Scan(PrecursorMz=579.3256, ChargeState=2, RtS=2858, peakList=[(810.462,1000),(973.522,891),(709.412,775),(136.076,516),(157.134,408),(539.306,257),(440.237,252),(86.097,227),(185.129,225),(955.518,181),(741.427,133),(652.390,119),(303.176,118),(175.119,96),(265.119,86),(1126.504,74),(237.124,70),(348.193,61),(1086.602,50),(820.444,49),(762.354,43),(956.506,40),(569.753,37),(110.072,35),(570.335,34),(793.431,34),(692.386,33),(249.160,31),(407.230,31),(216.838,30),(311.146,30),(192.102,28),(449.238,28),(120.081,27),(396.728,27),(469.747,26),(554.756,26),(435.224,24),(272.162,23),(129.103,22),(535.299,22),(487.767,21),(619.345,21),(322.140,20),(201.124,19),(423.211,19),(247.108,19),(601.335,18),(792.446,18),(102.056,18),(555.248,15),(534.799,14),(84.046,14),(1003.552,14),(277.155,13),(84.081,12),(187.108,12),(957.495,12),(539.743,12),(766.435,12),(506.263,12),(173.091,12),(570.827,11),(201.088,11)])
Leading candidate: ALYTGLVHQR
Assignment confidence: 0.99
Could also be: none
Modified residues: none
Theoretical neutral mass: 1156.6353 Da
Explained intensity: 88%
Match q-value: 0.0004
From protein: GPI alpha-1,2-mannosyltransferase 3 (PIGB, Q92521)
Residues: 400-409
Neutral mass: 1156.637 Da
Peak assignments:
810.462,y7
973.522,y8
709.412,y6
136.076,imm(Y)
157.134,a2
539.306,y4
440.237,y3
86.097,imm(L/I)
185.129,b2
955.518,y8-H2O
652.390,y5
303.176,y2
175.119,y1
265.119,internal YT
237.124,internal YT-CO
348.193,b3
1086.602,y9
110.072,imm(H)
793.431,y7-NH3
692.386,y6-NH3
249.160,internal LY-CO
449.238,b4
396.728,y7-H2O 2+
435.224,internal LYTG
272.162,internal TGL
535.299,y9-NH3 2+
619.345,b6
322.140,internal YTG
423.211,y3-NH3
247.108,internal YT-H2O
601.335,b6-H2O
792.446,y7-H2O
534.799,y9-H2O 2+
84.046,imm(Q-NH3)
277.155,internal LY
506.263,b5

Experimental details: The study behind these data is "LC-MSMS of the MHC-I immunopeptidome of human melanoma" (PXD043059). The biological source of the sample is Homo sapiens. Sample conditions: extract: MHC class I immunoprecipitated peptides. The peptides were analyzed without enzymatic digestion. The mass spectrometer used for acquisition was orbitrap.